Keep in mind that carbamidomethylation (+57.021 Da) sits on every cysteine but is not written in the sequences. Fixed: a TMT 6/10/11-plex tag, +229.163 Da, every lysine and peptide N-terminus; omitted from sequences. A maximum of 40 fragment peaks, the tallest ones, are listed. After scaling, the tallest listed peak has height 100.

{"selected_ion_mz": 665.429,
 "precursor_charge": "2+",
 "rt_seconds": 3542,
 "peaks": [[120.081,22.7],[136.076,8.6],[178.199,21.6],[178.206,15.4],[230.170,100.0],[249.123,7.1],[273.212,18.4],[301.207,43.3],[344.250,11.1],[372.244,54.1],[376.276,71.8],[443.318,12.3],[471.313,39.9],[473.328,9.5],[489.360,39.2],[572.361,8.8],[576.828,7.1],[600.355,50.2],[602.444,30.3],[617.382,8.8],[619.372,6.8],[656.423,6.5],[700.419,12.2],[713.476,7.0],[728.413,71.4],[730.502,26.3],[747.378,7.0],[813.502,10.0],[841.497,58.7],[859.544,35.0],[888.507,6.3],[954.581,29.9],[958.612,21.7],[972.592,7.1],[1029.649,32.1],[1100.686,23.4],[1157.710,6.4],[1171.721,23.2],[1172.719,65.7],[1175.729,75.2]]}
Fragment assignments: y(1) (376.276); y(2) (489.360); y(3) (602.444); y(4) (730.502); y(5) (859.544); y(6) (958.612); y(7) (1029.649); b(1) (301.207); b(2) (372.244); b(3) (471.313); b(4) (600.355); b(5) (728.413); b(6) (841.497); b(7) (954.581); y(4)-NH3 (713.476); a(1) (273.212); a(2) (344.250); a(3) (443.318); a(4) (572.361); a(5) (700.419); a(6) (813.502); precursor-H2O(2+) (656.423); tag ion (230.170)
Likeliest peptide: AAVEQLLK, probability 0.99
Formula: C55[13C]8H110N12[15N]2O16 | Explained intensity: 71% | Bond coverage: 7 of 7 | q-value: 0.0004 | Protein: Symplekin (Sympk, Q80X82) | Protein's organism: Mus musculus | Observed mass: 1328.843 Da | Order taken from the database: none

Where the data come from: Source organism: Mus musculus. Sample details: run type: fraction series; material: liver; genotype: Hlcs floxed; time: 24 h fasted; tmt mix: eGFP-injected control and iCre-injected Hlcs liver knockout; fraction: 9. enzyme=trypsin. Instrument and fragmentation method: Orbitrap Fusion Lumos, HCD.